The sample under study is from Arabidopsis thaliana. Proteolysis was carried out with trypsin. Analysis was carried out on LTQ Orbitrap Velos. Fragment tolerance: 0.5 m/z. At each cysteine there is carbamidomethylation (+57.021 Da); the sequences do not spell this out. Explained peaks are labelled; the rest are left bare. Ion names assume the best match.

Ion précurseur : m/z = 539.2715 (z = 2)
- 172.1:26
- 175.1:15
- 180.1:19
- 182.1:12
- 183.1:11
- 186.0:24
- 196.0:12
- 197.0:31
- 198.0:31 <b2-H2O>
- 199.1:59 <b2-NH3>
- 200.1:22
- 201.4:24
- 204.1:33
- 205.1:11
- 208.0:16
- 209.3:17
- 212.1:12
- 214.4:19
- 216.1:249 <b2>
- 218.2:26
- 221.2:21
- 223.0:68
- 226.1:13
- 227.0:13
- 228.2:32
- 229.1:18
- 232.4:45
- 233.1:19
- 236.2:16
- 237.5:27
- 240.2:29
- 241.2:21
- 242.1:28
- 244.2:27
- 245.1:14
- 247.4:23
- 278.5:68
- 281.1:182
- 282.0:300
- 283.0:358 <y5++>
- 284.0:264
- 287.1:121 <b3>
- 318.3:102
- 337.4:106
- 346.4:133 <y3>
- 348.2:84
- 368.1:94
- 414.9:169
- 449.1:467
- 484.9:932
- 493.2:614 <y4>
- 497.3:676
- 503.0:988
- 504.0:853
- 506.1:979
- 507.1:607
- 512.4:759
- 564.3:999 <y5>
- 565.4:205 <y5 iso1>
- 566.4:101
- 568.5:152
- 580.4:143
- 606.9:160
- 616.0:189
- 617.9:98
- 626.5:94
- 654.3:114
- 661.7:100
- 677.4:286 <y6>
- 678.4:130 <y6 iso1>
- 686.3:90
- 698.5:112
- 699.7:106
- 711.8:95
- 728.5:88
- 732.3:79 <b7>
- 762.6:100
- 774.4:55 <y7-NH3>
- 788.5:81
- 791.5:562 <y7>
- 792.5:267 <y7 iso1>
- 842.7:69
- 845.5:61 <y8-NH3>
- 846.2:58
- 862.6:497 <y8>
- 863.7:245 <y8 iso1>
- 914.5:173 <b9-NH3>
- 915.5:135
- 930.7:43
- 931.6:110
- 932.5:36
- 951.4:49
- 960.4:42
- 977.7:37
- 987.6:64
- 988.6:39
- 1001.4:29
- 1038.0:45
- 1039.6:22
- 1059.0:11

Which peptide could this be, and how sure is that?
TNANLAM[Oxidation]AQK [98%]

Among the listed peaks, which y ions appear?
y3, y4, y5, y6, y7 and y8.

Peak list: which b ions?
b2, b3 and b7.

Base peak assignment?
That's y5 at m/z 564.3, in other words the last 5 residues (AMAQK), charge 1+.

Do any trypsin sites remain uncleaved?
The peptide contains none.